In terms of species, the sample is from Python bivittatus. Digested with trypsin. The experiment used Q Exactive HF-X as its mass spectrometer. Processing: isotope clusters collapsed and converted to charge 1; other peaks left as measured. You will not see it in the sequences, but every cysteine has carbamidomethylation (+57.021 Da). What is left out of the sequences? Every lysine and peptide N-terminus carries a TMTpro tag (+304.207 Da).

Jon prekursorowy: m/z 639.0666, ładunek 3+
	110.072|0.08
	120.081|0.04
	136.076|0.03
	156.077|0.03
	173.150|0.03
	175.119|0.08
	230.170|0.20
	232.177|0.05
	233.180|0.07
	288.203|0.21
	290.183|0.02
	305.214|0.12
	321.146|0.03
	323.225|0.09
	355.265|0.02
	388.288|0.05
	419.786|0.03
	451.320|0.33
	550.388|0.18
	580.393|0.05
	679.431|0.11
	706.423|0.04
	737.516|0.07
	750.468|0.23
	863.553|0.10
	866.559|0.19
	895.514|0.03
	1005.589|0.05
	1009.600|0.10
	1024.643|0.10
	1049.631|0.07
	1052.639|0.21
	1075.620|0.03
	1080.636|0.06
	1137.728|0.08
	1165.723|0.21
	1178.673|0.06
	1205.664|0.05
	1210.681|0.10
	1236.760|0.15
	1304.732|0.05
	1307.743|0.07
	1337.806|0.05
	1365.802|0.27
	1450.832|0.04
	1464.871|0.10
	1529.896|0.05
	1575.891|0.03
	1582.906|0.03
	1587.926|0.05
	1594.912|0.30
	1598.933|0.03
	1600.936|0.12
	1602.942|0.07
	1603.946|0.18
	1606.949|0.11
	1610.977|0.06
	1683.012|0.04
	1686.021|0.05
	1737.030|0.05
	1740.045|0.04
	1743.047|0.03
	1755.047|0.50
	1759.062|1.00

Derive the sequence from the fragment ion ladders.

With a charge of 3+, the precursor at m/z 639.0666 amounts to 1914.178 Da as a neutral molecule.

From the C-terminus, the y series, with water plus one proton (19.018) as its origin:
y1 451.320: +432.302 = K(+304.21)
y2 550.388: +99.068 = V
y3 679.431: +129.043 = E
y4 750.468: +71.037 = A
y5 863.553: +113.085 = L/I
y6 1049.631: +186.078 = W
y7 1178.673: +129.042 = E
End of the y ladder to MH+: 736.51 = K(+304.21) with the terminal +304.21

b series, read from the N-terminus, starting from a proton (1.007):
b1 737.516: +736.509 = K(+304.21) with the terminal +304.21
b2 866.559: +129.043 = E
b3 1052.639: +186.080 = W
b4 1165.723: +113.084 = L/I
b5 1236.760: +71.037 = A
b6 1365.802: +129.042 = E
b7 1464.871: +99.069 = V
Step from the last b ion to MH+ less water: 432.30 = K(+304.21)

Calculated mass 1914.176 Da; matched peptide KEWLAEVK. Caveat: nothing in these steps tells L from I.

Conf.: confident, 99%
Fragment assignments: {"305.214": "tag ion", "451.320": "y1+", "550.388": "y2+", "679.431": "y3+", "737.516": "b1+", "750.468": "y4+", "863.553": "y5+", "866.559": "b2+", "1024.643": "a3+", "1049.631": "y6+", "1052.639": "b3+", "1137.728": "a4+", "1165.723": "b4+", "1178.673": "y7+", "1236.760": "b5+", "1337.806": "a6+", "1365.802": "b6+", "1464.871": "b7+"}